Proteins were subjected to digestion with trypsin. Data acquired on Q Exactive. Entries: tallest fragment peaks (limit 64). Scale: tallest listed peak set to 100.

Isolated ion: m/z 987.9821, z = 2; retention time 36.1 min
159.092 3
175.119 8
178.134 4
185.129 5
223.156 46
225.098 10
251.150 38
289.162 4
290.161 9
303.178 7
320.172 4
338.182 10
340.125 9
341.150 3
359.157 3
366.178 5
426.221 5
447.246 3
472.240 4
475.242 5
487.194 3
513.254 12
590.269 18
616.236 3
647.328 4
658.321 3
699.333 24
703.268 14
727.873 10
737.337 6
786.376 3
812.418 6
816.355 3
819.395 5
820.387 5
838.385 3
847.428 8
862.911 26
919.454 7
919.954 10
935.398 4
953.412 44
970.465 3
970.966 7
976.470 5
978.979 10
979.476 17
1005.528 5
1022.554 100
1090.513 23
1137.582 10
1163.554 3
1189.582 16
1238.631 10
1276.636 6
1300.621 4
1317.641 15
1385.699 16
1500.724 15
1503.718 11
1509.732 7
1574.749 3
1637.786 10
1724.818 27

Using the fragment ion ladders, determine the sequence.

The 2+ precursor at m/z 987.9821 corresponds to a neutral mass of 1973.950 Da.

From the C-terminus, the y series, with water plus one proton (19.018) as its origin:
y1 175.119: +156.101 = R
y2 289.162: +114.043 = N
y3 426.221: +137.059 = H
y4 513.254: +87.033 = S
y5 699.333: +186.079 = W
y6 812.418: +113.085 = L/I
y8 1022.554: +210.136 = perhaps L/I + P (order unknown)
y9 1137.582: +115.028 = D
y10 1238.631: +101.049 = T
y11 1385.699: +147.068 = F
y12 1500.724: +115.025 = D
y13 1637.786: +137.062 = H
y14 1724.818: +87.032 = S
Step from the final y ion to the whole peptide (MH+): 250.14 = perhaps H + L/I (order unknown)

Start at 1.007 (a proton) and follow the b series from the N-terminus:
b2 251.150: +250.143 = perhaps H + L/I (order unknown)
b3 338.182: +87.032 = S
b4 475.242: +137.060 = H
b5 590.269: +115.027 = D
b6 737.337: +147.068 = F
b7 838.385: +101.048 = T
b8 953.412: +115.027 = D
b10 1163.554: +210.142 = perhaps L/I + P (order unknown)
b11 1276.636: +113.082 = L/I

From these steps alone: <250.143>SHDFTD<210.142>LWSHNR. I and L are not distinguished.

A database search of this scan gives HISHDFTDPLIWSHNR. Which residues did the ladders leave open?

HI accounts for the 250.143 gap (calc. 250.143).
PL accounts for the 210.142 gap (calc. 210.137).
Calculated mass 1973.950 Da; observed 1973.950 Da.

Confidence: 0.99
Identified fragments: 159.09 -> imm(W) | 175.12 -> y1+ | 223.16 -> a2+ | 225.10 -> internal-SH | 251.15 -> b2+ | 289.16 -> y2+ | 320.17 -> b3-H2O+ | 338.18 -> b3+ | 340.13 -> internal-SHD | 426.22 -> y3+ | 447.25 -> a4+ | 475.24 -> b4+ | 487.19 -> internal-SHDF | 513.25 -> y4+ | 590.27 -> b5+ | 699.33 -> y5+ | 737.34 -> b6+ | 812.42 -> y6+ | 819.40 -> y13++ | 838.39 -> b7+ | 862.91 -> y14++ | 919.45 -> y15++ | 919.95 -> y15++ M+1 | 935.40 -> b8-H2O+ | 953.41 -> b8+ | 978.98 -> parent-H2O++ | 979.48 -> parent-NH3++ | 1005.53 -> y8-NH3+ | 1022.55 -> y8+ | 1137.58 -> y9+ | 1163.55 -> b10+ | 1238.63 -> y10+ | 1276.64 -> b11+ | 1385.70 -> y11+ | 1500.72 -> y12+ | 1637.79 -> y13+ | 1724.82 -> y14+
Probably mixed in: IAESAWQVNESTENIGAR (2+, m/z 987.98): 185.13 -> b2+ | 303.18 -> y3+ | 472.24 -> b5+ | 658.32 -> b6+ | 786.38 -> b7+ | 847.43 -> y8+ | 976.47 -> y9+ | 1090.51 -> y10+ | 1189.58 -> y11+ | 1317.64 -> y12+ | 1503.72 -> y13+ | 1574.75 -> y14+